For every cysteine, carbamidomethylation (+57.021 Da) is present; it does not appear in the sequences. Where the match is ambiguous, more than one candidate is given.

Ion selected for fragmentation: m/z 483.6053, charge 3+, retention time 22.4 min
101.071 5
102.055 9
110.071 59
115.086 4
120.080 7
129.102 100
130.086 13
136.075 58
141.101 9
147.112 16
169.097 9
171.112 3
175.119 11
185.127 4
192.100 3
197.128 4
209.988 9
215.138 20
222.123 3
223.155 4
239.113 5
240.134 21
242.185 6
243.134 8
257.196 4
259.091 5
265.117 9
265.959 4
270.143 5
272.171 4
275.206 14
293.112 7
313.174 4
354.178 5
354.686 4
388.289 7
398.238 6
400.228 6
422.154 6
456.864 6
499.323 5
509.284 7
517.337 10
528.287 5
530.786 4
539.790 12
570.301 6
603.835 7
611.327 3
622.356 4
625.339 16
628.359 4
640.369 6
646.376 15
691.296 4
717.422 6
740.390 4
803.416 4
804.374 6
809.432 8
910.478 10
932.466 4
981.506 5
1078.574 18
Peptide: LEKPATYEEIKK
Chance of being right: 0.99
Mods: none
Chemical formula: C66H109N15O21
Monoisotopic mass: 1447.7922 Da
Share of listed intensity explained: 58%
Bonds covered: 10 of 11
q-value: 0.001
Precursor neutral mass: 1447.794 Da
Residues whose order the peaks leave open: L1-E2
Peak annotations:
imm(E) 102.06
y1-H2O 129.10
y1-NH3 130.09
imm(Y) 136.08
y1 147.11
a2 215.14
b2 243.13
y2-H2O 257.20
internal-PAT 270.14
y2 275.21
y3 388.29
internal-KPAT 398.24
internal-YEE 422.15
y4-H2O 499.32
y4 517.34
y9-H2O 2+ 530.79
y9 2+ 539.79
y10 2+ 603.84
b6-H2O 622.36
y5-H2O 628.36
b6 640.37
y5 646.38
b7 803.42
y6 809.43
y7 910.48
b8 932.47
y8 981.51
y9 1078.57
Probably mixed in: HTLAFHNPQGAPR/3 at m/z 482.58, with y1 175.12, b2 239.11, y2 272.17, y4 400.23, y5 528.29, b5 570.30, y6 625.34

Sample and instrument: Proteolysis: trypsin. These spectra were measured on Q Exactive HF-X.